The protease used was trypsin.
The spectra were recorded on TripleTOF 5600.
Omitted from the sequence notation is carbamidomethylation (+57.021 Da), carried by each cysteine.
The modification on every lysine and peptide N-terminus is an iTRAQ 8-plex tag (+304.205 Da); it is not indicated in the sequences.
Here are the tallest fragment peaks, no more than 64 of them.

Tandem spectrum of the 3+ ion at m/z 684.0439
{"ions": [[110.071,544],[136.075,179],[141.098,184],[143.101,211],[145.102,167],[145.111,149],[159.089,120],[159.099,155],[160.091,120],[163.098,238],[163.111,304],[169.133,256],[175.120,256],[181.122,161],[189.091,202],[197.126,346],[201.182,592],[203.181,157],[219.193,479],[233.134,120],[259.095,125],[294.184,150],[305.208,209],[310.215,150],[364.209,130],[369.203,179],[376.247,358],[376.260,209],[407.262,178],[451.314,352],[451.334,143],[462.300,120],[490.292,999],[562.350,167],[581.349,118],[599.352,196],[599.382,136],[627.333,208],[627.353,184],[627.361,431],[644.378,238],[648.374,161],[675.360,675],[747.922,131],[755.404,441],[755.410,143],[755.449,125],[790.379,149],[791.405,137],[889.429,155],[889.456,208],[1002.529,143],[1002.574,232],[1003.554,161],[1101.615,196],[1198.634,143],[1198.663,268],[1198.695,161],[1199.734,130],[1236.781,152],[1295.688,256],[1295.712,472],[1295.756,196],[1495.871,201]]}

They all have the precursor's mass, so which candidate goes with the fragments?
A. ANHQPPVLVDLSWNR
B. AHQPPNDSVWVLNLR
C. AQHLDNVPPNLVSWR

Chosen: A (ANHQPPVLVDLSWNR). Matched b and y fragment ions: 12 for A, 3 for B and 2 for C.

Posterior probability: 99%
Peak assignments: [(110.071, "immonium H"), (159.089, "immonium W"), (175.120, "y1+"), (294.184, "internal PPV"), (310.215, "internal PVL"), (369.203, "b4-H2O++"), (376.247, "b1+"), (462.300, "a2+"), (490.292, "b2+"), (599.352, "a3+"), (627.353, "b3+"), (675.360, "y5+"), (755.410, "b4+"), (790.379, "y6+"), (889.456, "y7+"), (1002.529, "y8+"), (1101.615, "y9+"), (1198.663, "y10+"), (1295.712, "y11+")]